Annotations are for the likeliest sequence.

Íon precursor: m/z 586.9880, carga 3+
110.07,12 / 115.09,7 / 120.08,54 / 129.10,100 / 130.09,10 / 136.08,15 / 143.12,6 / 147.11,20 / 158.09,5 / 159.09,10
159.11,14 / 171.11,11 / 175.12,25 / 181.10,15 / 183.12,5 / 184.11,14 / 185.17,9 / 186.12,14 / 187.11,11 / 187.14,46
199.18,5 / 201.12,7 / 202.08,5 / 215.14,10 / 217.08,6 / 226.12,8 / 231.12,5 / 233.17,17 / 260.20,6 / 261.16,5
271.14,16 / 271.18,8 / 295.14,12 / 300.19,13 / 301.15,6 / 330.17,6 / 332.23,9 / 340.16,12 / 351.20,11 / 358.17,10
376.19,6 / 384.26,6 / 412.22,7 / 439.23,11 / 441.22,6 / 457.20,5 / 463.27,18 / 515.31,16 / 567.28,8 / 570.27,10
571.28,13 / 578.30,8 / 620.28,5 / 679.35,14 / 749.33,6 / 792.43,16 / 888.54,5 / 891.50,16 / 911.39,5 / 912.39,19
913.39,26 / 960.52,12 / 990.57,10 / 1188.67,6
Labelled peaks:
  147.11 y1 +K
  332.23 y3 +GK
  463.27 y4 +M
  578.30 y5 +D
  679.35 y6 +T
  792.43 y7 +L
  891.50 y8 +V
  990.57 y9 +V
  1188.67 y11 +PT
  271.14 b2 +[Carbamidomethyl]-VN
  358.17 b3 +S
  571.28 b5 +VN
  130.09 y1-NH3
  340.16 b3-H2O
  439.23 b4-H2O
  129.10 a1
  300.19 internal-TVV
  301.15 internal-NSV
  330.17 internal-LTD
  412.22 internal-VNPT
Proposed peptide: [Carbamidomethyl]-VNSVNPTVVLTDMGKK 75% / anything else 25%

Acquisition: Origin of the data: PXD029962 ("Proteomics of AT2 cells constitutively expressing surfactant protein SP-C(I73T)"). Taxon: Mus musculus. Experimental condition: strain: C57BL/6J; material: isolated lung alveolar type 2 cells; genotype: wild type (WT/CreERT). Digestion of the proteins employed trypsin. MS instrument: Q Exactive HF | fragmentation: HCD.